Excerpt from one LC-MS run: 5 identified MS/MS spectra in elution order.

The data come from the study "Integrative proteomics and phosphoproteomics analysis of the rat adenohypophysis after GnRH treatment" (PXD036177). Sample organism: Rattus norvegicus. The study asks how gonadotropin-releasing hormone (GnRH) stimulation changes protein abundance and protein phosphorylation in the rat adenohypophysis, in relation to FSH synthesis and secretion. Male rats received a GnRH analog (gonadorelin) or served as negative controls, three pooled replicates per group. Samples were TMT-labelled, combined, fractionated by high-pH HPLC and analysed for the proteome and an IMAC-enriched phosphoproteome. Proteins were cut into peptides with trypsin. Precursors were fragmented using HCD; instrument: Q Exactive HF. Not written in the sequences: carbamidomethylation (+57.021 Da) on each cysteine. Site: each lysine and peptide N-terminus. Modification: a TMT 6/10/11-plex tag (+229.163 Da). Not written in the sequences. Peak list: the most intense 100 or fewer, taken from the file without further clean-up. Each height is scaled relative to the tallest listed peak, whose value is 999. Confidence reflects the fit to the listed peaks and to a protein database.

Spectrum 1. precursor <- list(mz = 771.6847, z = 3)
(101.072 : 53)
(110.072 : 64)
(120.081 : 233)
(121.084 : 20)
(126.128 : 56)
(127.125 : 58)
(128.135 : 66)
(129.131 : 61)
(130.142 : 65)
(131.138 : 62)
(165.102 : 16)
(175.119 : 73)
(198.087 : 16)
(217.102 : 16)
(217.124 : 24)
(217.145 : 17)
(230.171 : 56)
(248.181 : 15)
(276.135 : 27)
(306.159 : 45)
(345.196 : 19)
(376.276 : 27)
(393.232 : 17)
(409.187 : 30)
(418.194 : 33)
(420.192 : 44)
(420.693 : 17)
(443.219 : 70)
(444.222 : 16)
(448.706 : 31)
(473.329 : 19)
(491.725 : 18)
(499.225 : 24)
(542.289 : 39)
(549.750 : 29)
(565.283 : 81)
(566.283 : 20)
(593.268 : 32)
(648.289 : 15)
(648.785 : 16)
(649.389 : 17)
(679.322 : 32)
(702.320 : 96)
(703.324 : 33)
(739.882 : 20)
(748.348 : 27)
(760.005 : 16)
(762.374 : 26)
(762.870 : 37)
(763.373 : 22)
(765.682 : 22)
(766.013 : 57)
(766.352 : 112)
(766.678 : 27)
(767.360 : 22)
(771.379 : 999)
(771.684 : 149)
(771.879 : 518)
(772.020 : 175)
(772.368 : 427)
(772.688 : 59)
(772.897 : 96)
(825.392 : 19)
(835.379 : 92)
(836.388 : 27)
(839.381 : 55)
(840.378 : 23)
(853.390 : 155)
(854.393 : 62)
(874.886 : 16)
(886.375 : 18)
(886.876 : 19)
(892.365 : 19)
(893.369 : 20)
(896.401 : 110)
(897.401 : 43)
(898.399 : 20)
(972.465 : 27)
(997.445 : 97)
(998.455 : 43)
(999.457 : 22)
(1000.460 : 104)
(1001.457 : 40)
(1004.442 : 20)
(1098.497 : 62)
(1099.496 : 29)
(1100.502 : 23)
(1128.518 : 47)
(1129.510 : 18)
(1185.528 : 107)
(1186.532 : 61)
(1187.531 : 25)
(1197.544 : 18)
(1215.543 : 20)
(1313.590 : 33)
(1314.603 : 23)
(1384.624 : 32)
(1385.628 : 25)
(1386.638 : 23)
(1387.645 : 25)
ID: YGDGGSSFQSTTGHCVHMR
Confidence: confident, 99%
Taxon: Rattus norvegicus
Peak identities:
m/z 101.072: imm. Q
m/z 110.072: imm. H
m/z 120.081: imm. F
m/z 121.084: imm. F 13C
m/z 126.128: reporter
m/z 127.125: reporter
m/z 128.135: reporter
m/z 129.131: reporter
m/z 130.142: reporter
m/z 131.138: reporter
m/z 175.119: y1
m/z 230.171: cleaved tag
m/z 276.135: internal FQ
m/z 306.159: y2
m/z 393.232: b1
m/z 418.194: internal QSTT
m/z 420.192: y6++
m/z 420.693: y6++ 13C
m/z 443.219: y3
m/z 444.222: y3 13C
m/z 448.706: y7++
m/z 499.225: y8++
m/z 542.289: y4
m/z 549.750: y9++
m/z 565.283: b3
m/z 566.283: b3 13C
m/z 593.268: y10++
m/z 648.289: y11-H2O++
m/z 648.785: y11-NH3++
m/z 679.322: b5
m/z 702.320: y5
m/z 703.324: y5 13C
m/z 748.348: b6-H2O
m/z 765.682: precursor-H2O+++
m/z 766.013: precursor-NH3+++
m/z 766.352: b6
m/z 767.360: b6 13C
m/z 771.684: precursor+++
m/z 772.020: precursor+++ 13C
m/z 825.392: a7
m/z 835.379: b7-H2O
m/z 836.388: b7-H2O 13C
m/z 839.381: y6
m/z 840.378: y6 13C
m/z 853.390: b7
m/z 854.393: b7 13C
m/z 874.886: y16++
m/z 886.375: b15++
m/z 886.876: b15++ 13C
m/z 896.401: y7
m/z 897.401: y7 13C
m/z 898.399: y7 13C2
m/z 972.465: a8
m/z 997.445: y8
m/z 998.455: y8 13C
m/z 999.457: y8 13C2
m/z 1000.460: b8
m/z 1001.457: b8 13C
m/z 1004.442: b17++
m/z 1098.497: y9
m/z 1099.496: y9 13C
m/z 1100.502: y9 13C2
m/z 1128.518: b9
m/z 1185.528: y10
m/z 1186.532: y10 13C
m/z 1187.531: y10 13C2
m/z 1197.544: b10-H2O
m/z 1215.543: b10
m/z 1313.590: y11
m/z 1314.603: y11 13C

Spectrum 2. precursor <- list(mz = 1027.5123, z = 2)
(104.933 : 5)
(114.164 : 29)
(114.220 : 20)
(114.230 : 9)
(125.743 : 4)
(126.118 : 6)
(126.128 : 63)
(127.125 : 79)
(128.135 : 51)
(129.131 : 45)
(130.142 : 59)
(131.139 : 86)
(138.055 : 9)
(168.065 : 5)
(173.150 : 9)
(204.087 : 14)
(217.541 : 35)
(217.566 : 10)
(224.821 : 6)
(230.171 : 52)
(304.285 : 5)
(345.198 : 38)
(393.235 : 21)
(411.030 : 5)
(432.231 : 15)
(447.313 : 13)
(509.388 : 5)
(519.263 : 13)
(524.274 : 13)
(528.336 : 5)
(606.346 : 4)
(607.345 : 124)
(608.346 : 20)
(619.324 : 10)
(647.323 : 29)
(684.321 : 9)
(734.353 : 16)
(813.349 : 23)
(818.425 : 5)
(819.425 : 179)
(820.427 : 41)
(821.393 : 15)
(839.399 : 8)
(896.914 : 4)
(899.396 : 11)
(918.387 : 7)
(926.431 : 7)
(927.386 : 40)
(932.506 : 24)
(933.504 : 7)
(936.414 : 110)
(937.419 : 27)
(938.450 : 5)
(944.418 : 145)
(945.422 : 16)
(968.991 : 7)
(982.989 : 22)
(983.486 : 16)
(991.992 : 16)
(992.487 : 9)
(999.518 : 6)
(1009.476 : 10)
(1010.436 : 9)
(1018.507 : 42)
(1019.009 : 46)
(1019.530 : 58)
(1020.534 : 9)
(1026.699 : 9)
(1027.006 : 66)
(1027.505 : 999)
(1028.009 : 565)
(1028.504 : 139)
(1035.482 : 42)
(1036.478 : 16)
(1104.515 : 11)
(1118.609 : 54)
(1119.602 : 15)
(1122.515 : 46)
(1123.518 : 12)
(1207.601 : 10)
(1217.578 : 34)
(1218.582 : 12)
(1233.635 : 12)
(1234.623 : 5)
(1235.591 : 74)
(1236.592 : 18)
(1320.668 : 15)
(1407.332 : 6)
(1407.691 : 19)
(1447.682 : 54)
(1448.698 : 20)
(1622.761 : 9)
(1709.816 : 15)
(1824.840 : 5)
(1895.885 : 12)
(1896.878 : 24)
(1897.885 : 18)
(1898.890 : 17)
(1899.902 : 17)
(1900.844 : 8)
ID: DSSQSSDVSLPDCKA
Confidence: confident, 99%
Peak identities:
m/z 126.118: reporter
m/z 126.128: reporter
m/z 127.125: reporter
m/z 128.135: reporter
m/z 129.131: reporter
m/z 130.142: reporter
m/z 131.139: reporter
m/z 230.171: cleaved tag
m/z 345.198: b1
m/z 432.231: b2
m/z 447.313: y2
m/z 519.263: b3
m/z 607.345: y3
m/z 608.346: y3 13C
m/z 619.324: a4
m/z 647.323: b4
m/z 734.353: b5
m/z 819.425: y5
m/z 820.427: y5 13C
m/z 821.393: b6
m/z 932.506: y6
m/z 933.504: y6 13C
m/z 936.414: b7
m/z 937.419: b7 13C
m/z 982.989: b14++
m/z 983.486: b14++ 13C
m/z 1018.507: precursor-H2O++
m/z 1019.009: precursor-H2O++ 13C
m/z 1019.530: y7
m/z 1020.534: y7 13C
m/z 1027.505: precursor++
m/z 1028.009: precursor++ 13C
m/z 1028.504: precursor++ 13C2
m/z 1035.482: b8
m/z 1036.478: b8 13C
m/z 1104.515: b9-H2O
m/z 1118.609: y8
m/z 1122.515: b9
m/z 1123.518: b9 13C
m/z 1207.601: a10
m/z 1217.578: b10-H2O
m/z 1218.582: b10-H2O 13C
m/z 1233.635: y9
m/z 1235.591: b10
m/z 1236.592: b10 13C
m/z 1320.668: y10
m/z 1407.691: y11
m/z 1447.682: b12
m/z 1448.698: b12 13C
m/z 1709.816: y14

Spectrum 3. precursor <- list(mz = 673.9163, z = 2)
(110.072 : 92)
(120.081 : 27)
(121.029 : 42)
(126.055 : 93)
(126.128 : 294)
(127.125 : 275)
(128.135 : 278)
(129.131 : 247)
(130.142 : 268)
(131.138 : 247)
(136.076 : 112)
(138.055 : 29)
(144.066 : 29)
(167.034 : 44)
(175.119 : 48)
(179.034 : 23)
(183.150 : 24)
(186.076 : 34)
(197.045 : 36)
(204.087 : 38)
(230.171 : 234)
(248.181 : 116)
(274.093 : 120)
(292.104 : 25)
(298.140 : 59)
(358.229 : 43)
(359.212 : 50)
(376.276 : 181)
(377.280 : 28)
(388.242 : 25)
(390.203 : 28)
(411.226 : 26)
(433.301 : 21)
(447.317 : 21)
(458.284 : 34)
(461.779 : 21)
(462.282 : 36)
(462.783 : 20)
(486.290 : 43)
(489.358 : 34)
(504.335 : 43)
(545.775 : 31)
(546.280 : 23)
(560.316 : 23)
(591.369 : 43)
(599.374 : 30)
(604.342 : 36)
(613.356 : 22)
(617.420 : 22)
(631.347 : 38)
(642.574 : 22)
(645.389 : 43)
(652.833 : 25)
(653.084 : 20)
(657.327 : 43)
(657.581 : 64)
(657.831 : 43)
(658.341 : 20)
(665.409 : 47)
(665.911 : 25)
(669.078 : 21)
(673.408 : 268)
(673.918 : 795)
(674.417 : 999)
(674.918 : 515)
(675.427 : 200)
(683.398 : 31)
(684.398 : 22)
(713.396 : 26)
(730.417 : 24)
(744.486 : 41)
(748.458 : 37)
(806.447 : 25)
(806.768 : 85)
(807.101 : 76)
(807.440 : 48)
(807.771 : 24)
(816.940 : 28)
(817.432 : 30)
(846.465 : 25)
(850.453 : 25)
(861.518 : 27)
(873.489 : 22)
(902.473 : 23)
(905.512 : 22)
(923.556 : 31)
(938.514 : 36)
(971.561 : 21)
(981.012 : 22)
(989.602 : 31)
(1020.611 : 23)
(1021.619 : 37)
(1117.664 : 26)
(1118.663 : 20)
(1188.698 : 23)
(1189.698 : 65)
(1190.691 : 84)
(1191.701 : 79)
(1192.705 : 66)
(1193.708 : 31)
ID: QQIMQLK
Confidence: probable, 95%
Taxon: Rattus norvegicus
Peak identities:
m/z 126.128: reporter
m/z 127.125: reporter
m/z 128.135: reporter
m/z 129.131: reporter
m/z 130.142: reporter
m/z 131.138: reporter
m/z 230.171: cleaved tag
m/z 358.229: b1
m/z 376.276: y1
m/z 377.280: y1 13C
m/z 486.290: b2
m/z 489.358: y2
m/z 599.374: b3
m/z 617.420: y3
m/z 665.409: precursor-NH3++
m/z 665.911: precursor-NH3++ 13C
m/z 673.918: precursor++
m/z 674.417: precursor++ 13C
m/z 674.918: precursor++ 13C2
m/z 713.396: b4-NH3
m/z 730.417: b4
m/z 748.458: y4
m/z 971.561: b6
m/z 989.602: y6

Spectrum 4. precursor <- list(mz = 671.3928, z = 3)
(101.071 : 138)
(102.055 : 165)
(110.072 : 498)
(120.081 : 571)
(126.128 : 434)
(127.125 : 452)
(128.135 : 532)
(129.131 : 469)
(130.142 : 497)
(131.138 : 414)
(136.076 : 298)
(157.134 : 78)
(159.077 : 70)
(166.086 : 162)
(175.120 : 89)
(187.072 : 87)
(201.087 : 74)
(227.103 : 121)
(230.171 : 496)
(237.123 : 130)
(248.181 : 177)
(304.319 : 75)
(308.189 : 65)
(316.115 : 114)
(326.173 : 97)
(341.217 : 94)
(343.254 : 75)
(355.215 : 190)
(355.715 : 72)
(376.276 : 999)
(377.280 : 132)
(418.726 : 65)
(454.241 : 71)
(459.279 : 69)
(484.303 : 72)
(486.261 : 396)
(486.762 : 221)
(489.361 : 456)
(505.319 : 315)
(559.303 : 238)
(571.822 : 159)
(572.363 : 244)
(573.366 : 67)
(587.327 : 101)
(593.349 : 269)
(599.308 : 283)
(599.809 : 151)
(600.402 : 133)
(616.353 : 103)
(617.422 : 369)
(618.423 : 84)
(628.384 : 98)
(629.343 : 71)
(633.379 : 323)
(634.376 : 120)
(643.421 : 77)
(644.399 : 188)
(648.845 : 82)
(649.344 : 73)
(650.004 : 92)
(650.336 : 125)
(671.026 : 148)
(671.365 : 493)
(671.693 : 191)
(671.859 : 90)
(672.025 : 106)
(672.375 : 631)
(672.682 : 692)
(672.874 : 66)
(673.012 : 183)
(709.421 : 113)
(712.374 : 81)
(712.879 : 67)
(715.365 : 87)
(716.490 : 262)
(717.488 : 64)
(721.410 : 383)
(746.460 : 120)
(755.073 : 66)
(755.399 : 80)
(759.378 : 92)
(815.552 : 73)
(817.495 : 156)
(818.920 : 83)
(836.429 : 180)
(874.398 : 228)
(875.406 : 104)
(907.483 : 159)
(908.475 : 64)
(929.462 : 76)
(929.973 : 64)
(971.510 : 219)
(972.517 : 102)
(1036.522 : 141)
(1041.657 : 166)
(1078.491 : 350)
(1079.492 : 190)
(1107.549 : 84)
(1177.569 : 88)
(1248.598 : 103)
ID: TQIHFDPEVVQIK
Confidence: confident, 99%
Taxon: Rattus norvegicus
Peak identities:
m/z 101.071: imm. Q
m/z 102.055: imm. E
m/z 110.072: imm. H
m/z 120.081: imm. F
m/z 126.128: reporter
m/z 127.125: reporter
m/z 128.135: reporter
m/z 129.131: reporter
m/z 130.142: reporter
m/z 131.138: reporter
m/z 230.171: cleaved tag
m/z 326.173: internal PEV
m/z 341.217: internal VQI
m/z 355.215: b4++
m/z 355.715: b4++ 13C
m/z 376.276: y1
m/z 377.280: y1 13C
m/z 459.279: b2
m/z 486.261: b6++
m/z 486.762: b6++ 13C
m/z 489.361: y2
m/z 572.363: b3
m/z 573.366: b3 13C
m/z 599.308: b8++
m/z 599.809: b8++ 13C
m/z 600.402: y3-NH3
m/z 617.422: y3
m/z 618.423: y3 13C
m/z 648.845: b9++
m/z 649.344: b9++ 13C
m/z 709.421: b4
m/z 716.490: y4
m/z 717.488: y4 13C
m/z 815.552: y5
m/z 971.510: b6
m/z 972.517: b6 13C
m/z 1041.657: y7

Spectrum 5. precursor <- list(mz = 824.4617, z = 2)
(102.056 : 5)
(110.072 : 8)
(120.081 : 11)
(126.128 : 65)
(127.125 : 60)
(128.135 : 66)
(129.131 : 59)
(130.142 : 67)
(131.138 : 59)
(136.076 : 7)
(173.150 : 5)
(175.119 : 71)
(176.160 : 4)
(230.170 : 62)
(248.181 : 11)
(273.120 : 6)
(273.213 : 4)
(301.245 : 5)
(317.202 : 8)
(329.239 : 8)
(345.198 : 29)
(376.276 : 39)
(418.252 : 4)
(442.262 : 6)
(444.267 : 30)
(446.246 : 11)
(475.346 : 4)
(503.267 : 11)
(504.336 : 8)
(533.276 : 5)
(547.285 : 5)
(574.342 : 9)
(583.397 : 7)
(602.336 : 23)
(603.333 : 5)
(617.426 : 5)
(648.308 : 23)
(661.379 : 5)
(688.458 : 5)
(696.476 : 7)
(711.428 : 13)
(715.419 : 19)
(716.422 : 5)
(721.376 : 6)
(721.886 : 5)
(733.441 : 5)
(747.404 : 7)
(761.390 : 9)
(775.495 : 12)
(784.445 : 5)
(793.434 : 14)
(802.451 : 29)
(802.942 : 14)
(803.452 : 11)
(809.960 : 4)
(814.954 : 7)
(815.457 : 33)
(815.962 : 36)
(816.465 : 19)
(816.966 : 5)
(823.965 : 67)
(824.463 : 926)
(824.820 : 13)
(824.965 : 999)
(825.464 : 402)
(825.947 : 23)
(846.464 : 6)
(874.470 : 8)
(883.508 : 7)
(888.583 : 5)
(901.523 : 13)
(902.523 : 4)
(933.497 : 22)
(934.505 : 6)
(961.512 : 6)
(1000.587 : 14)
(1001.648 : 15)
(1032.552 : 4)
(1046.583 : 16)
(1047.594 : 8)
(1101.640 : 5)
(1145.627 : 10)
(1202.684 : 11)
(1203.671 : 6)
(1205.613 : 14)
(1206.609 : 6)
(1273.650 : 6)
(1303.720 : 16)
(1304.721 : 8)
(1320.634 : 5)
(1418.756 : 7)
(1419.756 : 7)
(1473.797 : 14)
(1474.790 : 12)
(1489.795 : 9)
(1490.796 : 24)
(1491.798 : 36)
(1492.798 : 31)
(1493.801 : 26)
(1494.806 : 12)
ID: DTGVISVVTSGLDR
Confidence: confident, 99%
Taxon: Rattus norvegicus
Peak identities:
m/z 126.128: reporter
m/z 127.125: reporter
m/z 128.135: reporter
m/z 129.131: reporter
m/z 130.142: reporter
m/z 131.138: reporter
m/z 175.119: y1
m/z 230.170: cleaved tag
m/z 273.120: y2-NH3
m/z 317.202: a1
m/z 345.198: b1
m/z 418.252: a2
m/z 446.246: b2
m/z 503.267: b3
m/z 547.285: y5
m/z 574.342: a4
m/z 602.336: b4
m/z 715.419: b5
m/z 716.422: b5 13C
m/z 747.404: y7
m/z 784.445: b6-H2O
m/z 802.451: b6
m/z 803.452: b6 13C
m/z 815.457: precursor-H2O++
m/z 815.962: precursor-H2O++ 13C
m/z 816.465: precursor-H2O++ 13C2
m/z 816.966: precursor-H2O++ 13C3
m/z 824.463: precursor++
m/z 824.965: precursor++ 13C
m/z 825.464: precursor++ 13C2
m/z 846.464: y8
m/z 883.508: b7-H2O
m/z 901.523: b7
m/z 902.523: b7 13C
m/z 933.497: y9
m/z 934.505: y9 13C
m/z 1000.587: b8
m/z 1046.583: y10
m/z 1047.594: y10 13C
m/z 1101.640: b9
m/z 1202.684: y12
m/z 1303.720: y13
m/z 1304.721: y13 13C
m/z 1473.797: b13
m/z 1474.790: b13 13C